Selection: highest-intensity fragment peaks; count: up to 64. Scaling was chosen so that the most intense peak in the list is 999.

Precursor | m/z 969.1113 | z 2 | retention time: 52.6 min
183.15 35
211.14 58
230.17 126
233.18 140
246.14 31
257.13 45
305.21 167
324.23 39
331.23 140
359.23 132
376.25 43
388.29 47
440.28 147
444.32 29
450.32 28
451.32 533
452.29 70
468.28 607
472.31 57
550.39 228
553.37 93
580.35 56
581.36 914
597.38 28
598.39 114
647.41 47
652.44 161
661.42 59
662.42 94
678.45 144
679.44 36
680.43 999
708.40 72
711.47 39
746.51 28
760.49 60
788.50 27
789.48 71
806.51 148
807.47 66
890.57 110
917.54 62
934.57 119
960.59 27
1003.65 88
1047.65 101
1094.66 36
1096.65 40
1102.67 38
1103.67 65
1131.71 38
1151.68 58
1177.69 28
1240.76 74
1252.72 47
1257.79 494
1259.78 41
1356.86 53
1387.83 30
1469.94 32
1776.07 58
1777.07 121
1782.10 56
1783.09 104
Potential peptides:
1) [+304.2071]-YLVPLLQQQVK[+304.2071] [99%]
Molecular formula: C79[13C]14H155N17[15N]4O22
Mass error: +3.8 ppm
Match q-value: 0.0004
Fragment matches: 451.32 y1, 550.39 y2, 678.45 y3, 806.51 y4, 934.57 y5, 1047.65 y6, 1257.79 y8, 1356.86 y9, 1469.94 y10, 468.28 b1, 581.36 b2, 680.43 b3, 890.57 b5, 1003.65 b6, 1131.71 b7, 1259.78 b8, 1387.83 b9, 661.42 y3-NH3, 788.50 y4-H2O, 789.48 y4-NH3, 917.54 y5-NH3, 1240.76 y8-NH3, 662.42 b3-H2O, 440.28 a1, 553.37 a2, 652.44 a3, 960.59 precursor-NH3^2+, 183.15 int PL-CO, 211.14 int PL, 257.13 int QQ, 324.23 int PLL, 452.29 int PLLQ, 580.35 int PLLQQ, 708.40 int PLLQQQ, 305.21 whole tag

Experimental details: Sampled organism(s): Homo sapiens. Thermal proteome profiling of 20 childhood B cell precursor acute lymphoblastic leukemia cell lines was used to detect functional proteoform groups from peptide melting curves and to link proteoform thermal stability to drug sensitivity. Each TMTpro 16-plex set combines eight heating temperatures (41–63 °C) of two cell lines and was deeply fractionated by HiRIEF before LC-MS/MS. Conditions of this sample: material: cells; health: childhood B cell precursor acute lymphoblastic leukemia; extract: soluble protein after heat treatment; fraction: 56. Proteins were subjected to digestion with trypsin. Tandem mass spectra were obtained on Q Exactive HF by means of HCD fragmentation.